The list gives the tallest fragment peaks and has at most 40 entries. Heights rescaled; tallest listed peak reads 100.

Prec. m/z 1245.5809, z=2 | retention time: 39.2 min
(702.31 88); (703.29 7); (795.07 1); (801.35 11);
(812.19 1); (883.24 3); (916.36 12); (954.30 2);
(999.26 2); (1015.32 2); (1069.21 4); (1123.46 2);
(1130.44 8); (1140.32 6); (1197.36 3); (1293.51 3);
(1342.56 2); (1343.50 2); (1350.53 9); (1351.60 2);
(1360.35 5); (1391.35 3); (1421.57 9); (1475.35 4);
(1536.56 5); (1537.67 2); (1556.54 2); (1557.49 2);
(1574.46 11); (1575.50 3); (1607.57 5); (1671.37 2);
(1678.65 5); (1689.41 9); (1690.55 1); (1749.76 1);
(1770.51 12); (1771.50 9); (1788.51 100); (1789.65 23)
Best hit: GGNAAIEQAAADAGYDVDVPFEPGR, high, 99%
Mass error: +0.5 ppm | From protein: Catalase-peroxidase (katG, O73955) | Protein positions: 526-550 | Precursor neutral mass: 2489.147 Da | Cleavage: one end was not made by the enzyme | Order taken from the database: G1-A9, P20-R25
Peak labels: b19 (1788.51) | y6 (702.31) | b19 isotope (1789.65) | b19-H2O (1770.51) | y8 (916.36) | y7 (801.35) | b17 (1574.46) | b19-H2O isotope (1771.50) | y13 (1421.57) | y12 (1350.53) | b18 (1689.41) | y10 (1130.44) | y6 isotope (703.29) | b13 (1140.32) | y16 (1678.65) | y14 (1536.56) | b15 (1360.35) | y15 (1607.57) | b16 (1475.35) | b12 (1069.21) | y11 (1293.51) | b10 (883.24) | b17 isotope (1575.50) | b14 (1197.36) | y12 isotope (1351.60) | y9 (1015.32) | b11 (954.30) | b13-NH3 (1123.46) | b17-NH3 (1557.49) | y14 isotope (1537.67) | b15-NH3 (1343.50) | b17-H2O (1556.54) | b9 (812.19) | b18 isotope (1690.55)

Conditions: The study's record names Halobacterium salinarum and Homo sapiens. Cleaved with trypsin. Which instrument and fragmentation? LTQ Orbitrap and CID. MS2 resolution: low (0.5 m/z tolerance).